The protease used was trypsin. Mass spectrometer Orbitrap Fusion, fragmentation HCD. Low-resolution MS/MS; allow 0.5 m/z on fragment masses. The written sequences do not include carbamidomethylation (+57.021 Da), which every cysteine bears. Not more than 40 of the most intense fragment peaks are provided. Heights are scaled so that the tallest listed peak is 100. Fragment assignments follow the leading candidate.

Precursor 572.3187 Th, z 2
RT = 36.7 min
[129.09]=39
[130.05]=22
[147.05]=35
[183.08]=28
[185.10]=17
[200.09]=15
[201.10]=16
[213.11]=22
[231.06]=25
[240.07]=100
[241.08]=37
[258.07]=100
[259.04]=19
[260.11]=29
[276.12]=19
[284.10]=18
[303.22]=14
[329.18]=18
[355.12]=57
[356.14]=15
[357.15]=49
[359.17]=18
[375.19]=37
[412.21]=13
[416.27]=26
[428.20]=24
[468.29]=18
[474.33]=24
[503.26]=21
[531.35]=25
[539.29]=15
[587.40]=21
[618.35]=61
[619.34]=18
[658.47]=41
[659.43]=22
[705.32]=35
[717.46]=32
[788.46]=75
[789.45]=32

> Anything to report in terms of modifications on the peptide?
Nope.

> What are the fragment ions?
147.05 y_1 | 276.12 y_2 | 375.19 y_3 | 474.33 y_4 | 587.40 y_5 | 658.47 y_6 | 129.09 y_1-H2O | 355.12 b_3-H2O | 468.29 b_4-H2O | 539.29 b_5-H2O | 231.06 a_2 | 659.43 y_6 13C

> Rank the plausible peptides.
EENLALVVEK (0.99)